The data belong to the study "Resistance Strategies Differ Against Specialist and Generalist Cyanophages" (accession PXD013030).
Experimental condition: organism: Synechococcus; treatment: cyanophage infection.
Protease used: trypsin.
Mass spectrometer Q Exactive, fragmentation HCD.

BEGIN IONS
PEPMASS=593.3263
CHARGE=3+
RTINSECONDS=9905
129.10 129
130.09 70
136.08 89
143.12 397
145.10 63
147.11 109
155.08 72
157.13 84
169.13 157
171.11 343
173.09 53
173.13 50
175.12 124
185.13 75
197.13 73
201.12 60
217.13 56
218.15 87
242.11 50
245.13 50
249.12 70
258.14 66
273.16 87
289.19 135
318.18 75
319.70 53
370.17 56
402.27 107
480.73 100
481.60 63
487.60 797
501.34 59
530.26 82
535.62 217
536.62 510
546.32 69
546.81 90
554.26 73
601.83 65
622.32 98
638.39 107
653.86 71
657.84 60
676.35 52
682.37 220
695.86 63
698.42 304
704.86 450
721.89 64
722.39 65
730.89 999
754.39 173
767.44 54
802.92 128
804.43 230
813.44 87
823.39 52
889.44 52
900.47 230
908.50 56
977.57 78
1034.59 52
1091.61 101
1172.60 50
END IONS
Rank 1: AVFPGSQGGPLEHVIAAK
Confidence: 99%
Modified residues: none; Formula: C81H128N22O23; Precursor mass error: +2.7 ppm; Share of listed intensity explained: 63%
Ions assigned:
m/z 147.11: y1 +K
m/z 218.15: y2 +A
m/z 289.19: y3 +A
m/z 145.10: y3++
m/z 402.27: y4 +I
m/z 501.34: y5 +V
m/z 638.39: y6 +H
m/z 319.70: y6++
m/z 767.44: y7 +E
m/z 977.57: y9 +PL
m/z 1034.59: y10 +G
m/z 1091.61: y11 +G
m/z 546.32: y11++
m/z 653.86: y13++ +SQ
m/z 682.37: y14++ +G
m/z 730.89: y15++ +P
m/z 487.60: y15+++
m/z 804.43: y16++ +F
m/z 536.62: y16+++
m/z 171.11: b2 +AV
m/z 318.18: b3 +F
m/z 129.10: y1-H2O
m/z 130.09: y1-NH3
m/z 201.12: y2-NH3
m/z 601.83: y12-NH3++
m/z 721.89: y15-H2O++
m/z 143.12: a2
m/z 155.08: PG internal
m/z 157.13: IA-CO internal
m/z 185.13: IA internal
m/z 217.13: FP-CO internal
m/z 242.11: PGS internal
m/z 245.13: FP internal
m/z 370.17: PGSQ internal
m/z 722.39: y15-H2O++ iso1